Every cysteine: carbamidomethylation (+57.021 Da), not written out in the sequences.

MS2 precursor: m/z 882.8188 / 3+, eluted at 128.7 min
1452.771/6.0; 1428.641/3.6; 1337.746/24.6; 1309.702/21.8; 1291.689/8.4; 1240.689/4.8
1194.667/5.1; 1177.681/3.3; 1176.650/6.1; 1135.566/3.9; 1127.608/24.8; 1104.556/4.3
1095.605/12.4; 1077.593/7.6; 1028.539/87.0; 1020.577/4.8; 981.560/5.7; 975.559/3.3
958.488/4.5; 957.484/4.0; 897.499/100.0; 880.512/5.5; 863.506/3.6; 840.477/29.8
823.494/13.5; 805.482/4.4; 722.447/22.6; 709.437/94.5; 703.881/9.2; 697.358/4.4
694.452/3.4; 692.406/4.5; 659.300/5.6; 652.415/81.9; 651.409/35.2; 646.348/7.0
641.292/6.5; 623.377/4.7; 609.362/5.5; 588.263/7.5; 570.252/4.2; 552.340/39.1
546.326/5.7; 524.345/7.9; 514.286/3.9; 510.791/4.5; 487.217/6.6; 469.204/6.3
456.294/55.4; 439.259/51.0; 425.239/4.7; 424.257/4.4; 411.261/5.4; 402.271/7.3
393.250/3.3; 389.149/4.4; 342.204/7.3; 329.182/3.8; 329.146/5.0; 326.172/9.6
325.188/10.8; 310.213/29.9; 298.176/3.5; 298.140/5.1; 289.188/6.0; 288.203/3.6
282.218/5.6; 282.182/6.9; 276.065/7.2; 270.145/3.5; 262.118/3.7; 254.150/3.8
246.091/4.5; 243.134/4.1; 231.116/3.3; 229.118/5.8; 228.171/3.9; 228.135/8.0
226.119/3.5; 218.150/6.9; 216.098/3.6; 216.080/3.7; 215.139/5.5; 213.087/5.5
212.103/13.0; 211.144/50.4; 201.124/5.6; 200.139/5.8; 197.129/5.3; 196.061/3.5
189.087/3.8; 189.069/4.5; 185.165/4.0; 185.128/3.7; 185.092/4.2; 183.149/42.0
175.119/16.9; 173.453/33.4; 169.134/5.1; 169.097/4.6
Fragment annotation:
y1 +R 175.119
y2 +I 288.203
y4 +PA 456.294
y6 +PV 652.415
y7 +G 709.437
y8 +M 840.477
y9 +G 897.499
y10 +M 1028.539
y11 +V 1127.608
y12 +L 1240.689
y13 +P 1337.746
y14 +D 1452.771
b2 +PL 211.144
b3 +V 310.213
b4 +E 439.259
b5 +I 552.340
b6 +V 651.409
b7 +A 722.447
b8 +T 823.494
b9 +G 880.512
b10 +T 981.560
b12 +GG 1095.605
b13 +V 1194.667
b14 +D 1309.702
y7-NH3 692.406
b8-H2O 805.482
b11-H2O 1020.577
b12-H2O 1077.593
b14-H2O 1291.689
a2 183.149
a3 282.218
a4 411.261
a5 524.345
a7 694.452
int(PA) 169.097
int(PV-CO) 169.134
int(DP-CO) 185.092
int(AI) 185.128
int(MG) 189.069
int(PV) 197.129
int(VE-CO) 201.124
int(DP) 213.087
int(EI-CO) 215.139
int(GTG) 216.098
int(VE) 229.118
int(VM) 231.116
int(EI) 243.134
int(GMG) 246.091
int(GPV) 254.150
int(PAI) 282.182
int(DPL) 326.172
int(GGVD) 329.146
int(VATG) 329.182
int(LVE) 342.204
int(VDPL) 425.239
Candidate peptides: {"PLVEIVATGTGGVDPLVMGMGPVPAIR": "almost certain, 99%"}
Modified residues: none; Elemental formula: C118H200N30O34S2; Theoretical neutral mass: 2645.4285 Da; Mass error: +2.3 ppm; Explained intensity: 79%; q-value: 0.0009; Taxon: Fusobacterium nucleatum

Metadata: The sample was sourced from Fusobacterium nucleatum subsp. nucleatum ATCC 23726. Sample conditions: strain: ATCC 23726; material: cells; genome: NZ_CP028109.1. The digesting enzyme was trypsin. The peptide ions were fragmented by HCD; the mass spectrometer was Orbitrap Fusion.